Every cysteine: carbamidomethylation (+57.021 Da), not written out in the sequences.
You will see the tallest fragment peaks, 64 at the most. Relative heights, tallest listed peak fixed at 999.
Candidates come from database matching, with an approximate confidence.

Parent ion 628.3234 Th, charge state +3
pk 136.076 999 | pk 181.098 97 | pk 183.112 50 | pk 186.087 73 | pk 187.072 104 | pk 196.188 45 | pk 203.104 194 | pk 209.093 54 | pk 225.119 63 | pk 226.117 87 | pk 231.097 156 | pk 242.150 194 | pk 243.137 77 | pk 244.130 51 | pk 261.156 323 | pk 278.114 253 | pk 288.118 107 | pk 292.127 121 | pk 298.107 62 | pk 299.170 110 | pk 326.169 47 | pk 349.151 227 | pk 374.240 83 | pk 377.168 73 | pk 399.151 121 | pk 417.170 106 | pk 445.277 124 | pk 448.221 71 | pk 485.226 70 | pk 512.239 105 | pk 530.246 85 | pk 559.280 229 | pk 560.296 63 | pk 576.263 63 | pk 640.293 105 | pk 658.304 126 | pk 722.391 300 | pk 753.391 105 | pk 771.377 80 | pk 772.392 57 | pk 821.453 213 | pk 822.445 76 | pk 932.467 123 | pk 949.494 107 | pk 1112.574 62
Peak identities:
| m/z | ion |
|---|---|
| 261.156 | y2 +NK |
| 374.240 | y3 +I |
| 445.277 | y4 +A |
| 722.391 | y6 +YN |
| 821.453 | y7 +V |
| 1112.574 | y9 +YQ |
| 231.097 | b2 +TE |
| 288.118 | b3 +G |
| 530.246 | b5 +EL |
| 658.304 | b6 +Q |
| 244.130 | y2-NH3 |
| 399.151 | b4-H2O |
| 512.239 | b5-H2O |
| 640.293 | b6-H2O |
| 203.104 | a2 |
| 186.087 | int. NA |
| 187.072 | int. EG |
| 242.150 | int. LQ |
| 278.114 | int. YN |
| 292.127 | int. YQ |
| 299.170 | int. NAI |
| 349.151 | int. YNA |
| 448.221 | int. VYNA |
| 136.076 | immonium Y |
Proposed peptides:
  TEGELQLYQVYNAINK: very high, 99%
PTMs: none
Formula: C84H131N21O28
Intensity explained: 71%
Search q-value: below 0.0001
Organism: Streptococcus pneumoniae
Neutral mass: 1881.948 Da
Residues whose order the peaks leave open: T1-E2, E4-L5, Y8-Q9, Y11-N12, N15-K16

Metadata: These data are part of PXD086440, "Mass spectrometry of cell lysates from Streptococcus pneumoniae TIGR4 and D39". The study's record names Streptococcus pneumoniae TIGR4 and Streptococcus pneumoniae D39. Enzymatic digestion was performed using trypsin. Instrument for these spectra: Q Exactive HF.